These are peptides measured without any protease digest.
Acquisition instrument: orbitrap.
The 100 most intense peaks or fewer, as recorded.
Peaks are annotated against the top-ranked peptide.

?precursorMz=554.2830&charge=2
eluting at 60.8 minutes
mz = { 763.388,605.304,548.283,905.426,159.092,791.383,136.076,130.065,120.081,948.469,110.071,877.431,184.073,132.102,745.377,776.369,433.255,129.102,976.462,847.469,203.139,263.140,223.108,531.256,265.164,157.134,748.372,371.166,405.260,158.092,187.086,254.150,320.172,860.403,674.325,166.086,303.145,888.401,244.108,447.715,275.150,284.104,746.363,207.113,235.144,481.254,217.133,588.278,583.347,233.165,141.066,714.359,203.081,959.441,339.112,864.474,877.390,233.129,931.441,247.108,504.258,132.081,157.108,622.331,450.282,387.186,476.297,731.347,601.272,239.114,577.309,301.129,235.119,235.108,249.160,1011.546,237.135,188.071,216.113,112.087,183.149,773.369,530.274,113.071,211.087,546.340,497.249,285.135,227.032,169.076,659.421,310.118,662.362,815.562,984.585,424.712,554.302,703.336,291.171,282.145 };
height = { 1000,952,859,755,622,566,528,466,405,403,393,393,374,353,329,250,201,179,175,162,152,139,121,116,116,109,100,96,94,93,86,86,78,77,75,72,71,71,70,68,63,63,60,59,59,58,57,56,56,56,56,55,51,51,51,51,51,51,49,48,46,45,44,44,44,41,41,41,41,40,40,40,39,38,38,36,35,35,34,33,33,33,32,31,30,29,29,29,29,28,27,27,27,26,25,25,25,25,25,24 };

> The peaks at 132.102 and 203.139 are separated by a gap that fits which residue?
Here the gap is 71.037, a match for alanine (A) with its residue mass of 71.037.

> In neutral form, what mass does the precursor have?
From (m/z − 1.00728) × 2 we get 1106.551 Da.

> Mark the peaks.
132.102 y1+ +I, 203.139 y2+ +A, 320.172 b2+ +RY, 433.255 b3+ +L, 548.283 b4+ +D, 605.304 b5+ +G, 791.383 b6+ +W, 905.426 b7+ +N, 976.462 b8+ +A, 303.145 b2-NH3+, 530.274 b4-H2O+, 531.256 b4-NH3+, 588.278 b5-NH3+, 773.369 b6-H2O+, 387.186 b6-H2O++, 888.401 b7-NH3+, 959.441 b8-NH3+, 405.260 a3+, 577.309 a5+, 763.388 a6+, 877.431 a7+, 948.469 a8+, 216.113 internal GW-CO, 244.108 internal GW, 301.129 internal WN, 112.087 immonium R-NH3, 136.076 immonium Y, 159.092 immonium W

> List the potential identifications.
RYLDGWNAI
Probability: 99%
Runners-up: nothing close

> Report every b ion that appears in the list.
b2, b3, b4, b5, b6, b7 and b8.

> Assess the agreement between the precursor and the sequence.
theoretical_mz=554.2827; error=+0.5 ppm.

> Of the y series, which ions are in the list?
y1 and y2.

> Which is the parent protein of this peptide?
Sterol 26-hydroxylase, mitochondrial (CYP27A1, Q02318), residues 270 to 278.